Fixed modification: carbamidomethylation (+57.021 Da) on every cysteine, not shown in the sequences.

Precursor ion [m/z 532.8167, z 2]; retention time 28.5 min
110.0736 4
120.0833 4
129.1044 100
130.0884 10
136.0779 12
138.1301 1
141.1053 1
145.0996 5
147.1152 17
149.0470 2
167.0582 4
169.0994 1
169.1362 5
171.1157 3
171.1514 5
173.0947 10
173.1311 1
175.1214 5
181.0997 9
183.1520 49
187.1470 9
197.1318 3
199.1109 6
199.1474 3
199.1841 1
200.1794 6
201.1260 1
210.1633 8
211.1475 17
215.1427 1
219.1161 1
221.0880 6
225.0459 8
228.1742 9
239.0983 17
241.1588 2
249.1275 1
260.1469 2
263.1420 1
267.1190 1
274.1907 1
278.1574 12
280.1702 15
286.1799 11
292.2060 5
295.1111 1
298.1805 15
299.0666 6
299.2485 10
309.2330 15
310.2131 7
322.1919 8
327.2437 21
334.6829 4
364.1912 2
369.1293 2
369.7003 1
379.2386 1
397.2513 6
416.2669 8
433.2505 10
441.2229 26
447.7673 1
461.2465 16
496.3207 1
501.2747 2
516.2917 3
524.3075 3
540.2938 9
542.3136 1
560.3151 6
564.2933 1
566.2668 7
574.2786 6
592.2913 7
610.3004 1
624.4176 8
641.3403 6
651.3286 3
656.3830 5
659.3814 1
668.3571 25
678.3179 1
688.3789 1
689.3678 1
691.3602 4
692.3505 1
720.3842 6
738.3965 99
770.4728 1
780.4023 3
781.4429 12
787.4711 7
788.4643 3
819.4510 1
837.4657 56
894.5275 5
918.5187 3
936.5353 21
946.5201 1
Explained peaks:
* 129.1044 = y1-H2O+
* 738.3965 = y6+
* 837.4657 = y7+
* 441.2229 = y3+
* 936.5353 = y8+
* 327.2437 = b3+
* 147.1152 = y1+
* 211.1475 = b2-NH3+
* 461.2465 = internal PTVY
* 298.1805 = internal VPT
* 309.2330 = b3-H2O+
* 280.1702 = internal VPT-H2O
* 278.1574 = y2+
* 136.0779 = immonium Y
* 130.0884 = y1-NH3+
* 299.2485 = a3+
* 540.2938 = y4+
* 181.0997 = internal PT-H2O
* 228.1742 = b2+
* 624.4176 = b6+
* 210.1633 = b2-H2O+
* 310.2131 = b3-NH3+
* 592.2913 = internal PTVYM
* 397.2513 = internal VVPT
* 199.1109 = internal PT
* 720.3842 = y6-H2O+
* 641.3403 = y5+
* 200.1794 = a2+
* 169.1362 = internal VP-CO
* 171.1514 = internal VV-CO
* 918.5187 = b8+
* 524.3075 = precursor-NH3++
* 197.1318 = internal VP
* 171.1157 = internal PT-CO
* 199.1474 = internal VV
* 260.1469 = y2-H2O+
* 364.1912 = internal TVY
* 263.1420 = internal VY
* 173.1311 = internal TV-CO
* 369.7003 = y6++
* 201.1260 = internal TV
* 819.4510 = y7-H2O+
Peptide matches: {"KVVPTVYMK": "99%"}
Monoisotopic mass: 1063.6100 Da
Mass error: +8.3 ppm
Bond coverage: 8 of 8
From protein: Endoplasmic reticulum-Golgi intermediate compartment protein 3 (ERGIC3, Q9Y282)
Species: Homo sapiens
Measured neutral mass: 1063.619 Da
Order not shown by the fragments: none

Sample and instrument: organism=Homo sapiens. The data were collected using HCD fragmentation.